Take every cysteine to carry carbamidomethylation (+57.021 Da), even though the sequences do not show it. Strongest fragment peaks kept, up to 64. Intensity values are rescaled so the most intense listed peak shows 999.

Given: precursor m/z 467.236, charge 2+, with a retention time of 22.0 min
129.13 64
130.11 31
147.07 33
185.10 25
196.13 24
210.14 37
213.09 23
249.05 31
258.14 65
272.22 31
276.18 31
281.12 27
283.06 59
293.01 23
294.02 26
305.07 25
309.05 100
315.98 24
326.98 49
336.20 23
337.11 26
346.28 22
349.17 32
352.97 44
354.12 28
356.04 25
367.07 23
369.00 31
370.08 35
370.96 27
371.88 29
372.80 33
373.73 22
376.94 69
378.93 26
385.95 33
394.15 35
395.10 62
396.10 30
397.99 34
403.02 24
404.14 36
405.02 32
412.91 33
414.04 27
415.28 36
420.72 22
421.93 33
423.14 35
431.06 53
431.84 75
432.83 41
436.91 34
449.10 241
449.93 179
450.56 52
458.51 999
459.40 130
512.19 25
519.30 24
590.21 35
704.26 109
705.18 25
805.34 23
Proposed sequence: QTNADKEK
ID confidence: 99%
Modifications: none
Calculated monoisotopic mass: 932.4563 Da
Matched intensity: 38%
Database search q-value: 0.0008
From protein: Thyroid hormone receptor-associated protein 3 (Thrap3, Q569Z6)
Observed mass: 932.457 Da
Residues whose order the peaks leave open: A4-D5
What each peak is: 147.07 [y1]; 276.18 [y2]; 404.14 [y3]; 590.21 [y5]; 704.26 [y6]; 805.34 [y7]; 213.09 [b2-NH3]; 326.98 [b3-NH3]; 512.19 [b5-H2O]; 315.98 [a3]; 458.51 [prec-H2O²⁺]; 705.18 [y6 iso1]

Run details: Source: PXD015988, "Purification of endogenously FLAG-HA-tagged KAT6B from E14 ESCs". Source organism: Mus musculus. Recorded for this sample: strain: E14 embryonic stem cells; material: nuclear extract; genotype: endogenous N-terminal FLAG-HA-tagged Kat6b; treatment: FLAG affinity purification, bait KAT6B; extract: anti-FLAG pull-down eluate, in-gel trypsin digest. The enzyme used for digestion was trypsin. Instrument: Orbitrap Fusion Lumos; fragmentation: HCD. Fragment tolerance: 0.5 m/z.